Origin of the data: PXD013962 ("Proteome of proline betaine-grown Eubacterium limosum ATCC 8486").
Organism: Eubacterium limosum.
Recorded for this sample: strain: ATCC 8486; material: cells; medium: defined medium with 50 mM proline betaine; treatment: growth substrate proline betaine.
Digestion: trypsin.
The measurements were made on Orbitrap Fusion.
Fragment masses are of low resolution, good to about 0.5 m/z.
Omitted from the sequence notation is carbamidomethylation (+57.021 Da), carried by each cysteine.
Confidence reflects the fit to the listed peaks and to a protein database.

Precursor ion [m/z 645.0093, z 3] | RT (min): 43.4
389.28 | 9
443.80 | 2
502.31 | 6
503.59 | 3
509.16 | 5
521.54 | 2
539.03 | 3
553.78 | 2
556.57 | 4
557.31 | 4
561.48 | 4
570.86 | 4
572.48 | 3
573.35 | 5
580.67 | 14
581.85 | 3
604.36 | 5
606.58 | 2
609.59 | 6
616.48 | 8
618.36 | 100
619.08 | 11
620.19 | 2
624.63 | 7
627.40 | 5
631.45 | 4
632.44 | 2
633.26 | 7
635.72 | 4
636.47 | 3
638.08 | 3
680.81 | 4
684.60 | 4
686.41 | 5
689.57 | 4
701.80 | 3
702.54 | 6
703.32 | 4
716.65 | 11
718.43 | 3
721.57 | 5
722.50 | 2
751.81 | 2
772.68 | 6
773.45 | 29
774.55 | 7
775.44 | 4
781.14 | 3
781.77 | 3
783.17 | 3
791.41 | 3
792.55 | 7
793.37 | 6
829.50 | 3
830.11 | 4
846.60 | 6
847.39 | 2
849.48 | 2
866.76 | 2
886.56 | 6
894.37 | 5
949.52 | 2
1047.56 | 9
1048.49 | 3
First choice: SNELLEFDVIAEALIEK 99%
PTMs: none
Theoretical neutral mass: 1932.0092 Da
Explained intensity: 28%
Backbone bonds with an ion: 8 of 16
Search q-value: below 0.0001
Measured neutral mass: 1932.006 Da
Residues whose order the peaks leave open: S1-L5, F7-V9, I15-K17
Peak labels:
389.28 y3
443.80 y8++
502.31 y4
557.31 b5
573.35 y5
580.67 b10++
686.41 b6
702.54 y6
716.65 b13++
773.45 y7
774.55 y7 13C
886.56 y8
1047.56 b9
1048.49 b9 13C